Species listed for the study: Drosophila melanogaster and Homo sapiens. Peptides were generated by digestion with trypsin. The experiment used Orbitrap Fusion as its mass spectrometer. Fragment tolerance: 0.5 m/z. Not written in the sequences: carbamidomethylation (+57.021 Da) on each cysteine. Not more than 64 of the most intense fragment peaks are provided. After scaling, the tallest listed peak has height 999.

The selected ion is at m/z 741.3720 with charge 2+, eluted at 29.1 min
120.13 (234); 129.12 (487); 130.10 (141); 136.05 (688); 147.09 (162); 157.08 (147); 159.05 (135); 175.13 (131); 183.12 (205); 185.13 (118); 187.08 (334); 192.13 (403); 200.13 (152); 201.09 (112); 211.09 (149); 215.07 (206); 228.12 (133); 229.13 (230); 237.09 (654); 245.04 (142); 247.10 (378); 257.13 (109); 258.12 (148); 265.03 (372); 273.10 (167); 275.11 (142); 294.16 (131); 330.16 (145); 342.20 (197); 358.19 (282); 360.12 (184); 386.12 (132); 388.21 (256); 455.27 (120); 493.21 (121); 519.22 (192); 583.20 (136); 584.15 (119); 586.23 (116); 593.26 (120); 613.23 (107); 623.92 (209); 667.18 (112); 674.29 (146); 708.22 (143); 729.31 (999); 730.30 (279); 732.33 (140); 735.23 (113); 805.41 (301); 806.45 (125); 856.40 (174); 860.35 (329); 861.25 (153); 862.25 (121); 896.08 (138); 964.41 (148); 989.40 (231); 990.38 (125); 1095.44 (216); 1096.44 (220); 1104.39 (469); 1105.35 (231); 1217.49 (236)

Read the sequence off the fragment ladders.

At charge 2+, a precursor m/z of 741.3720 gives a neutral mass of 1480.729 Da.

The y ions, taken from the C-terminus, build up from water plus a proton (19.018):
y1 147.09: +128.07 = K/Q
y2 275.11: +128.02 = K/Q
y3 388.21: +113.10 = L/I
y4 519.22: +131.01 = M
y6 729.31: +210.09 = perhaps L/I + P (order unknown)
y7 860.35: +131.04 = M
y8 989.40: +129.05 = E
y9 1104.39: +114.99 = D
y10 1217.49: +113.10 = L/I
Last y ion to whole peptide (MH+): 264.25 = perhaps T + Y (order unknown)

b ladder (N-terminus first), start = proton (1.007):
b2 265.03: +264.02 = perhaps T + Y (order unknown)
b4 493.21: +228.18 = perhaps D + L/I, or E + V, or M + P, or N + N (order unknown)

Result: <gap 264.02>LDEM<gap 210.09>ML(K/Q)(K/Q), incomplete where a mass is shown. L stands for leucine or isoleucine, which have the same mass.

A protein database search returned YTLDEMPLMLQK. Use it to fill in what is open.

264.02: YT, 264.111 by calculation
210.09: PL, 210.137 by calculation
Total: 1480.731 Da calculated, 1480.729 Da from the precursor.

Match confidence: almost certain, 99%
Fragment matches:
ion	m/z
y1-18 or y2-18^2	129.12
y1	147.09
a2	237.09
y2-18	257.13
b2	265.03
y2	275.11
b3-18	360.12
y3	388.21
b4	493.21
y4	519.22
y6	729.31
y6 13C	730.30
p-18^2	732.33
b6-18	735.23
y7	860.35
y7 13C	861.25
y8	989.40
y8 13C	990.38
y9	1104.39
y9 13C	1105.35
y10	1217.49